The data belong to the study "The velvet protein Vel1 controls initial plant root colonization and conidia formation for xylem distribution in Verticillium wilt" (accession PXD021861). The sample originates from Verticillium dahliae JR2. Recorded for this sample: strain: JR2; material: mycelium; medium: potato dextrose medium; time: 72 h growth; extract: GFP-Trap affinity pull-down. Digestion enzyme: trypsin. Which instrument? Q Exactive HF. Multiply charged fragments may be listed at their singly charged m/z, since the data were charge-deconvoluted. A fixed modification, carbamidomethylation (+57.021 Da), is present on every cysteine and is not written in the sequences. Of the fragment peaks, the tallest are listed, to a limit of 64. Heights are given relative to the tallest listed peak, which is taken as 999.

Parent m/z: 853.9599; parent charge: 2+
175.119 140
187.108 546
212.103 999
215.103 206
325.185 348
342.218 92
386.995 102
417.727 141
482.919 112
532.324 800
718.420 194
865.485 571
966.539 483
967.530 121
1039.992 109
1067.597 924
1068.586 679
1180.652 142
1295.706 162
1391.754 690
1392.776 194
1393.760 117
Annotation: 175.119 = y1; 187.108 = a2; 212.103 = internal-PN; 215.103 = b2; 325.185 = internal-PNI; 532.324 = y4; 718.420 = y6; 865.485 = y7; 966.539 = y8; 1067.597 = y9; 1180.652 = y10; 1391.754 = y12
Candidate: DVTPNITTFSVPFLR (very high, 99%)
Modified residues: none
Cleavages seen: 9 of 14
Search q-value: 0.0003
Neutral mass: 1705.905 Da